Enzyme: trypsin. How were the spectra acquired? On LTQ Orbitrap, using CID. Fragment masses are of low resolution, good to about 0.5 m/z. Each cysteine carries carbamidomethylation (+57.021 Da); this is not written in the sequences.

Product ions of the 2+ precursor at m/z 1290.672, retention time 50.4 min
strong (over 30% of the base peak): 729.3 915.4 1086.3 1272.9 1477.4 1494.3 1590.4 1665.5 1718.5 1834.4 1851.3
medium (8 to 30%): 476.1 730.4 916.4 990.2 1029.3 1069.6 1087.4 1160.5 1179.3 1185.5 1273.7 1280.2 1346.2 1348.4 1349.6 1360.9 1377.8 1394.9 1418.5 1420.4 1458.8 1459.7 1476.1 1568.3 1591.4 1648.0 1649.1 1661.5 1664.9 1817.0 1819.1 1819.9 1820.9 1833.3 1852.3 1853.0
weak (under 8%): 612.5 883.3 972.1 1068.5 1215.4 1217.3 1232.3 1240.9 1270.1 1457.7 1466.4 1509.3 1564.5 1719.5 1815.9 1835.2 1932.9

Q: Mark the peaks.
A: {"476.1": "y4", "729.3": "y7 +PGV", "915.4": "y8 +W", "1029.3": "y9 +N", "1086.3": "y10 +G", "1185.5": "y11 +V", "1348.4": "y12 +Y", "1590.4": "y14 +NQ", "1661.5": "y15 +A", "1718.5": "y16 +G", "1932.9": "y18 +LT", "990.2": "b10", "1232.3": "b12 +NQ", "1494.3": "b14 +YV", "1665.5": "b16 +GN", "1068.5": "y10-H2O", "972.1": "b10-H2O", "1215.4": "b12-NH3", "1466.4": "a14", "730.4": "y7 13C", "916.4": "y8 13C", "1349.6": "y12 13C", "1591.4": "y14 13C", "1719.5": "y16 13C"}

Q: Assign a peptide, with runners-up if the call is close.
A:
1. TTLFNALTGANQYVGNWPGVTVEK, very likely

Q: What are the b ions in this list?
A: b10, b12, b14 and b16.

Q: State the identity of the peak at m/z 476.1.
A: m/z 476.1 is due to y4, that is, the last 4 residues (TVEK), charge 1+.

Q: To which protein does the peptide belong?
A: Ferrous iron transport protein B (Amuc_1088, B2UR29), residues 17 to 40.

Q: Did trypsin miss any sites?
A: Zero.